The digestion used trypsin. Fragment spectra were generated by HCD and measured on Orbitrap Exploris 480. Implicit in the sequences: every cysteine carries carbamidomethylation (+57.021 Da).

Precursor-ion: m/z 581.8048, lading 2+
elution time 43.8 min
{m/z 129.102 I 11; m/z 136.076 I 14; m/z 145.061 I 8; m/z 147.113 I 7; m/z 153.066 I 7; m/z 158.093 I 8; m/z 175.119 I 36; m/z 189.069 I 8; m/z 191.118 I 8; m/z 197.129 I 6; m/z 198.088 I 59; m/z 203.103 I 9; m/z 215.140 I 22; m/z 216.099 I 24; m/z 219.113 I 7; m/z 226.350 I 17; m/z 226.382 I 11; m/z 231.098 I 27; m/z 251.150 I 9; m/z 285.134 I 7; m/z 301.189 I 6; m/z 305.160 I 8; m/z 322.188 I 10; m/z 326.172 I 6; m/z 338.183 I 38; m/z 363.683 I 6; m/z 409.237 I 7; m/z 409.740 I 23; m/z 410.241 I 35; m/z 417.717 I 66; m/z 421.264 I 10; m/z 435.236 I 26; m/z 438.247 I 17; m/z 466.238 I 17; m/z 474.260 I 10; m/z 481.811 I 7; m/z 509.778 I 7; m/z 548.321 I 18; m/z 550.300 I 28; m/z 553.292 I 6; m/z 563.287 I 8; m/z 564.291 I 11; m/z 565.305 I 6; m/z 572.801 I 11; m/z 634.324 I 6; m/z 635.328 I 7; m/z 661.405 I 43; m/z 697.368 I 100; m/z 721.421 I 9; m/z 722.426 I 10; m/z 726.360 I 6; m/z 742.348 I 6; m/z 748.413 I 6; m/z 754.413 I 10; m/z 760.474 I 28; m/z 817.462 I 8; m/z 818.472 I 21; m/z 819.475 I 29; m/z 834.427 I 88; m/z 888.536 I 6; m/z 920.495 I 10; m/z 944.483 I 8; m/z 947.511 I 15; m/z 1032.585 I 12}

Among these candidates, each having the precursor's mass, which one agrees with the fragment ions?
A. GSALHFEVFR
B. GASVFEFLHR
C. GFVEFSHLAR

Candidate A. Matched b and y ions stand at 14 for A, 5 for B and 2 for C.

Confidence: high
Assignments: b2 (145.061), y1-NH3 (158.093), y1 (175.119), b3-H2O (198.088), b3 (216.099), int(LH) (251.150), int(HF) (285.134), y2-NH3 (305.160), y2 (322.188), y6(2+) (417.717), a5 (438.247), b5 (466.238), y7(2+) (474.260), y8(2+) (509.778), y4 (550.300), y9(2+) (553.292), prec-H2O(2+) (572.801), y5 (697.368), b7 (742.348), y6 (834.427), y7 (947.511)